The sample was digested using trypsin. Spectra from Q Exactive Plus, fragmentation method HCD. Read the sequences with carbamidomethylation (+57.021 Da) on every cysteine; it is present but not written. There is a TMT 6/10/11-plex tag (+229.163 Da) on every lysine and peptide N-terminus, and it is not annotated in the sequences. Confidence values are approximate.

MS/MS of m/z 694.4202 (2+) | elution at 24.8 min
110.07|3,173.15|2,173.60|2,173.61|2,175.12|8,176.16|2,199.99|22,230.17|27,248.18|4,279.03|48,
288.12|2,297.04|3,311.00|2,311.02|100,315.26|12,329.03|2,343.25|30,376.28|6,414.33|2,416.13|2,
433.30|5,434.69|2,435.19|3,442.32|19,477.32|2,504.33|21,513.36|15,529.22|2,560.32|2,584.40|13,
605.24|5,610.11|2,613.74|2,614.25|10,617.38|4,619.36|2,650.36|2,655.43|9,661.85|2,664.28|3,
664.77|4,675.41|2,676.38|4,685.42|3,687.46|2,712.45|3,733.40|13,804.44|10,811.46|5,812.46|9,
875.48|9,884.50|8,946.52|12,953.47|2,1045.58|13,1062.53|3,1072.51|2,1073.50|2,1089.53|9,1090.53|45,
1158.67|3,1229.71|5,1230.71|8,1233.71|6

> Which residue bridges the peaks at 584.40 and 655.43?
Spacing 71.03 -> alanine (A), residue mass 71.04.

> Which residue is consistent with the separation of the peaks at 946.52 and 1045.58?
The distance between the peaks is 99.06, which fits the residue mass of valine (V), 99.07.

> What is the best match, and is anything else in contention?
{"IVAAAGGDAGK": "99%"}

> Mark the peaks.
b1 = 343.25; whole tag = 230.17; y3 = 504.33; b2 = 442.32; b3 = 513.36; b4 = 584.40; y6 = 733.40; y10 = 1045.58; a1 = 315.26; y9 = 946.52; y7 = 804.44; y8 = 875.48; b5 = 655.43; b8 = 884.50; y1 = 376.28; y2 = 433.30; y5 = 676.38; b6 = 712.45; a2 = 414.33; y4 = 619.36

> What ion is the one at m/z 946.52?
The ion at m/z 946.52 is y9, corresponding to the last 9 residues (AAAGGDAGK), charge 1+.

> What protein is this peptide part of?
Flotillin family protein (E8L03_11735, A0ABX6NIV4), residues 421 to 431; number of other genes with the same peptide: 1.